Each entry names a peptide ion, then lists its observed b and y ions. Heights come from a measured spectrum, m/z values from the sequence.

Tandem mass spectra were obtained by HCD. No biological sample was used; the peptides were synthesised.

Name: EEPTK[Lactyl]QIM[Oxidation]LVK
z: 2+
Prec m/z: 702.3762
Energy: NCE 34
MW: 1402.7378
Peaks
• 147.113	58 (y1+)
• 246.181	23 (y2+)
• 259.092	36 (b2+)
• 359.265	14 (y3+)
• 506.301	19 (y4+)
• 524.807	11 (y8++)
• 573.334	100 (y9++)
• 619.385	19 (y5+)
• 747.443	32 (y6+)
• 947.559	31 (y7+)
• 1048.607	35 (y8+)
• 1145.660	37 (y9+)
END

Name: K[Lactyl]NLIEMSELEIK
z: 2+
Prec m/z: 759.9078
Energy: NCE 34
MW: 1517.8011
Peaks
• 147.113	33 (y1+)
• 260.197	25 (y2+)
• 315.166	100 (b2+)
• 389.239	14 (y3+)
• 428.250	77 (b3+)
• 502.324	20 (y4+)
• 541.334	6 (b4+)
• 718.398	20 (y6+)
• 849.439	21 (y7+)
• 978.481	43 (y8+)
• 1091.565	36 (y9+)
• 1204.649	22 (y10+)
• 1318.692	16 (y11+)
END

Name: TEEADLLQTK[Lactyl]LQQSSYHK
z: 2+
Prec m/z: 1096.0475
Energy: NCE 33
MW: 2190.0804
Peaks
• 147.113	43 (y1+)
• 231.098	87 (b2+)
• 284.172	42 (y2+)
• 360.140	62 (b3+)
• 431.177	27 (b4+)
• 447.235	18 (y3+)
• 534.267	22 (y4+)
• 546.204	62 (b5+)
• 621.299	61 (y5+)
• 659.288	54 (b6+)
• 749.358	16 (y6+)
• 772.372	29 (b7+)
• 877.416	39 (y7+)
• 990.500	74 (y8+)
• 1190.616	59 (y9+)
• 1291.664	100 (y10+)
• 1419.723	75 (y11+)
• 1532.807	65 (y12+)
END

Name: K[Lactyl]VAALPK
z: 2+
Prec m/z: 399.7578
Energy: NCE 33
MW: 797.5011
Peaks
• 147.113	17 (y1+)
• 244.166	100 (y2+)
• 299.700	1 (y6++)
• 300.192	9 (b2+)
• 357.250	9 (y3+)
• 371.229	16 (b3+)
• 428.287	4 (y4+)
• 442.266	10 (b4+)
• 499.324	28 (y5+)
• 555.350	3 (b5+)
• 598.392	14 (y6+)
END

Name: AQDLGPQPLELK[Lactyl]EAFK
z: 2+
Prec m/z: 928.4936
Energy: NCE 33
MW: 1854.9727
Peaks
• 147.113	8 (y1+)
• 200.103	34 (b2+)
• 294.181	8 (y2+)
• 315.130	86 (b3+)
• 365.218	10 (y3+)
• 428.214	4 (b4+)
• 485.235	9 (b5+)
• 494.261	12 (y4+)
• 573.824	3 (y9++)
• 582.288	2 (b6+)
• 686.380	3 (y11++)
• 694.377	19 (y5+)
• 710.347	3 (b7+)
• 714.890	1 (y12++)
• 807.461	15 (y6+)
• 936.504	14 (y7+)
• 1049.588	3 (y8+)
• 1146.641	100 (y9+)
• 1274.699	2 (y10+)
• 1371.752	34 (y11+)
• 1428.773	41 (y12+)
• 1541.857	4 (y13+)
• 1656.884	4 (y14+)
END

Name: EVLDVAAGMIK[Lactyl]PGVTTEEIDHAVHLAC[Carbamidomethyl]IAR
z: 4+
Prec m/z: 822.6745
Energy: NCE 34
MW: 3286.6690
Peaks
• 175.119	79 (y1+)
• 229.118	100 (b2+)
• 246.156	18 (y2+)
• 342.202	11 (b3+)
• 457.229	41 (b4+)
• 627.335	18 (b6+)
• 698.372	14 (b7+)
• 755.393	27 (b8+)
• 886.434	28 (b9+)
• 996.502	16 (y18++)
• 999.518	31 (b10+)
• 1013.524	13 (b19++)
END

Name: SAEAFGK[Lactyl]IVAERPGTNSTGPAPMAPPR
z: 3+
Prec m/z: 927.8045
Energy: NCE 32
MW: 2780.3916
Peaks
• 159.076	100 (b2+)
• 175.119	43 (y1+)
• 272.172	16 (y2+)
• 288.119	76 (b3+)
• 334.681	6 (y6++)
• 359.156	43 (b4+)
• 369.224	25 (y3+)
• 382.185	18 (b7++)
• 440.262	7 (y4+)
• 506.225	23 (b5+)
• 541.277	3 (y11++)
• 598.298	16 (y12++)
• 666.351	2 (b12++)
• 668.355	16 (y6+)
• 677.333	1 (y14++)
• 739.392	18 (y7+)
• 743.388	15 (b14++)
• 836.445	6 (y8+)
• 876.446	7 (b8+)
• 893.466	19 (y9+)
• 944.974	1 (b18++)
• 994.514	4 (y10+)
• 1057.529	3 (b21++)
• 1081.546	18 (y11+)
• 1138.594	2 (y22++)
• 1175.594	1 (b11+)
• 1255.621	1 (b25++)
• 1296.636	4 (y13+)
• 1331.695	4 (b12+)
• 1353.658	6 (y14+)
END

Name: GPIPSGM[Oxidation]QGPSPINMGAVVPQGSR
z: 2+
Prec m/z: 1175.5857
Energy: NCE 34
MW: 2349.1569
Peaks
• 155.081	19 (b2+)
• 175.119	23 (y1+)
• 544.284	100 (y5+)
• 643.352	23 (y6+)
• 813.458	5 (y8+)
• 870.479	22 (y9+)
• 1001.520	6 (y10+)
• 1115.563	15 (y11+)
• 1325.699	12 (y13+)
• 1509.784	9 (y15+)
• 1566.806	11 (y16+)
END

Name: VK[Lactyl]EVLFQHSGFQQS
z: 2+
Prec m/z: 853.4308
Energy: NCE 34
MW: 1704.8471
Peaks
• 234.108	12 (y2+)
• 300.192	95 (b2+)
• 429.234	100 (b3+)
• 528.303	21 (b4+)
• 653.289	4 (y6+)
• 790.348	24 (y7+)
• 1065.475	28 (y9+)
• 1178.559	22 (y10+)
• 1277.627	13 (y11+)
• 1344.695	6 (b11+)
• 1406.670	21 (y12+)
• 1472.753	5 (b12+)
END

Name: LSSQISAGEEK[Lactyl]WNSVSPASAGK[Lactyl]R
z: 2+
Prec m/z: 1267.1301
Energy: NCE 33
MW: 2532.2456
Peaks
• 175.119	21 (y1+)
• 201.123	12 (b2+)
• 416.214	41 (b4+)
• 432.257	21 (y3+)
• 503.294	13 (y4+)
• 529.298	8 (b5+)
• 590.326	21 (y5+)
• 661.363	8 (y6+)
• 758.416	100 (y7+)
• 845.448	99 (y8+)
• 944.516	15 (y9+)
• 1031.548	38 (y10+)
• 1145.591	66 (y11+)
• 1202.590	8 (b11+)
• 1331.670	41 (y12+)
• 1531.786	16 (y13+)
• 1660.829	12 (y14+)
• 1846.893	16 (y16+)
• 1917.930	15 (y17+)
END

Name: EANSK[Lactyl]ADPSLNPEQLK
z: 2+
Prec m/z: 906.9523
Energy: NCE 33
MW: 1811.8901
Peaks
• 147.113	8 (y1+)
• 201.087	5 (b2+)
• 260.197	6 (y2+)
• 315.130	6 (b3+)
• 388.255	5 (y3+)
• 402.162	6 (b4+)
• 517.298	2 (y4+)
• 602.278	3 (b5+)
• 614.351	65 (y5+)
• 673.315	2 (b6+)
• 728.394	17 (y6+)
• 788.342	3 (b7+)
• 841.478	5 (y7+)
• 928.510	4 (y8+)
• 1025.563	100 (y9+)
• 1140.589	27 (y10+)
• 1211.627	32 (y11+)
• 1411.743	6 (y12+)
• 1498.775	3 (y13+)
END

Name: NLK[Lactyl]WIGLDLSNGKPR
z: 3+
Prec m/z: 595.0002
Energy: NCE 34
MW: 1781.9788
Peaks
• 175.119	11 (y1+)
• 228.134	20 (b2+)
• 272.172	56 (y2+)
• 286.169	2 (y5++)
• 329.685	7 (y6++)
• 386.227	8 (y7++)
• 400.267	4 (y3+)
• 428.250	52 (b3+)
• 443.741	9 (y8++)
• 457.288	15 (y4+)
• 500.283	16 (y9++)
• 528.793	26 (y10++)
• 571.331	21 (y5+)
• 585.336	16 (y11++)
• 614.330	9 (b4+)
• 658.363	52 (y6+)
• 678.375	17 (y12++)
• 727.414	3 (b5+)
• 771.447	32 (y7+)
• 778.433	5 (y13++)
• 784.435	5 (b6+)
• 886.474	41 (y8+)
• 999.558	11 (y9+)
• 1012.546	1 (b8+)
• 1056.580	100 (y10+)
• 1169.664	37 (y11+)
• 1355.743	4 (y12+)
END

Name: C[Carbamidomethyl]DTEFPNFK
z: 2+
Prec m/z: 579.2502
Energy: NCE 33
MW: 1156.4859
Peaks
• 147.113	18 (y1+)
• 253.142	1 (y4++)
• 276.065	35 (b2+)
• 294.181	20 (y2+)
• 377.113	19 (b3+)
• 391.198	7 (y6++)
• 408.224	14 (y3+)
• 505.277	100 (y4+)
• 506.155	6 (b4+)
• 652.345	45 (y5+)
• 653.224	2 (b5+)
• 781.388	15 (y6+)
• 882.436	37 (y7+)
• 997.463	13 (y8+)
END

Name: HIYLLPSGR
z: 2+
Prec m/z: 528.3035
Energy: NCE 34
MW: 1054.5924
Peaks
• 175.119	8 (y1+)
• 232.140	1 (y2+)
• 251.150	31 (b2+)
• 319.172	1 (y3+)
• 414.214	5 (b3+)
• 416.225	15 (y4+)
• 527.298	4 (b4+)
• 529.309	10 (y5+)
• 640.382	2 (b5+)
• 642.393	16 (y6+)
• 805.457	100 (y7+)
• 918.541	26 (y8+)
END